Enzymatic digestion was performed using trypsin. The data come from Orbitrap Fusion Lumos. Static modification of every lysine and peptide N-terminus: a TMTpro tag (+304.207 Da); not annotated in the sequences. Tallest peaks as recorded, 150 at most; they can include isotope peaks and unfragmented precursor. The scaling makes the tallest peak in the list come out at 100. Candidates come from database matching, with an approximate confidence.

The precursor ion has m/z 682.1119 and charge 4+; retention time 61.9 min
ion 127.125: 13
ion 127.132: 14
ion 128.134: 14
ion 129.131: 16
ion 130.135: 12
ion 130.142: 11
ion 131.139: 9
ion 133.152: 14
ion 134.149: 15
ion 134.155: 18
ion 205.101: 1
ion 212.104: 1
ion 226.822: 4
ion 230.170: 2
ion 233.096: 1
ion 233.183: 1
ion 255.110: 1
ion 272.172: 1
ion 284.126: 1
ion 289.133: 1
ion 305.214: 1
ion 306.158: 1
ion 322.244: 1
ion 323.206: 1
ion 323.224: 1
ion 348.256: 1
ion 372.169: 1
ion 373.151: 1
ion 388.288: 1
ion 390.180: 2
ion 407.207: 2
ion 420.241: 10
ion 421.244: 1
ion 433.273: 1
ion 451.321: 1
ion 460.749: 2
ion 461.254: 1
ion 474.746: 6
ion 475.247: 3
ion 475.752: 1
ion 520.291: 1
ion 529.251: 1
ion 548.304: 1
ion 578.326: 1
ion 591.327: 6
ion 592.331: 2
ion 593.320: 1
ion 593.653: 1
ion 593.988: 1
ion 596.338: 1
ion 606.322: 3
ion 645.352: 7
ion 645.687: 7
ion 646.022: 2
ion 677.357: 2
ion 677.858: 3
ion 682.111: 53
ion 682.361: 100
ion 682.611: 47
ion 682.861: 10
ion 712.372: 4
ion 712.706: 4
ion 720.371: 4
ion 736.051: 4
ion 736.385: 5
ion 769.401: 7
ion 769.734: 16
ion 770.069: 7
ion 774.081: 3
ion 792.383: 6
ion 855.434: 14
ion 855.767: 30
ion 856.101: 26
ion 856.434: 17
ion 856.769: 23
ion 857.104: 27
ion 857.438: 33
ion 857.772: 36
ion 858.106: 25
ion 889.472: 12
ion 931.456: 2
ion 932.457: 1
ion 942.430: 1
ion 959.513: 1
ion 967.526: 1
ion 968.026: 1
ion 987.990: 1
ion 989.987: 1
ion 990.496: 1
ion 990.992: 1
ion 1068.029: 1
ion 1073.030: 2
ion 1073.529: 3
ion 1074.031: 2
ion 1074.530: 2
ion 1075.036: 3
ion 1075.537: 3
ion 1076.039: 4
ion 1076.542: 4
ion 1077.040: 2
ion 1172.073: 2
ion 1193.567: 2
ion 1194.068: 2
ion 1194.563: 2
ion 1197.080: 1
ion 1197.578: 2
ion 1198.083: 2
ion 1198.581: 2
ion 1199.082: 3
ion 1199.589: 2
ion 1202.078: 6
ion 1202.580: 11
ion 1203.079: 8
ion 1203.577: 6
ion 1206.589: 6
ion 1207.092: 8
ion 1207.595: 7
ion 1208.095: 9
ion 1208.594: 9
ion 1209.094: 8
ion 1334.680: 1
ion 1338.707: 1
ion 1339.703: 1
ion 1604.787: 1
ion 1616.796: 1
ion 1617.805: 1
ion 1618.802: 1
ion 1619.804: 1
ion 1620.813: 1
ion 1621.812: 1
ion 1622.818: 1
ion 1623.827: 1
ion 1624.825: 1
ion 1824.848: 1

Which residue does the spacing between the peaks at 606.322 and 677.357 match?
The residue matching the gap of 71.035 is alanine (A), residue mass 71.037.

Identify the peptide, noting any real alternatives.
DWADRPGEENKVEAITMR - 0.99

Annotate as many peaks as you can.
306.158 (y2); 407.207 (y3); 520.291 (y4); 591.327 (y5); 720.371 (y6); 889.472 (y13^2); 593.320 (y13^3); 967.526 (y14^2); 645.352 (y14^3); 769.401 (y17^3); 420.241 (b1); 606.322 (b2); 677.357 (b3); 792.383 (b4); 474.746 (b5^2); 712.372 (b13^3); 736.051 (b14^3); 289.133 (y2-NH3); 390.180 (y3-NH3); 931.456 (b5-NH3); 578.326 (a2); 677.858 (precursor-NH3^4); 682.111 (precursor^4); 284.126 (int. PGE); 373.151 (int. WAD); 529.251 (int. WADR); 959.513 (int. PGEENK); 305.214 (cleaved tag); 127.125 (reporter); 127.132 (reporter); 128.134 (reporter); 129.131 (reporter); 130.135 (reporter); 130.142 (reporter); 131.139 (reporter); 133.152 (reporter); 134.149 (reporter); 134.155 (reporter); 421.244 (b1 M+1); 475.247 (b5^2 M+1); 475.752 (b5^2 M+2); 592.331 (y5 M+1); 593.653 (y13^3 M+1); 593.988 (y13^3 M+2); 645.687 (y14^3 M+1); 646.022 (y14^3 M+2); 682.361 (precursor^4 M+1); 682.611 (precursor^4 M+2); 682.861 (precursor^4 M+3); 712.706 (b13^3 M+1); 736.385 (b14^3 M+1); 769.734 (y17^3 M+1); 770.069 (y17^3 M+2); 932.457 (b5-NH3 M+1); 968.026 (y14^2 M+1)

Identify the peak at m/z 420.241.
That peak, m/z 420.241, is b1: the first residue (D), charge 1+.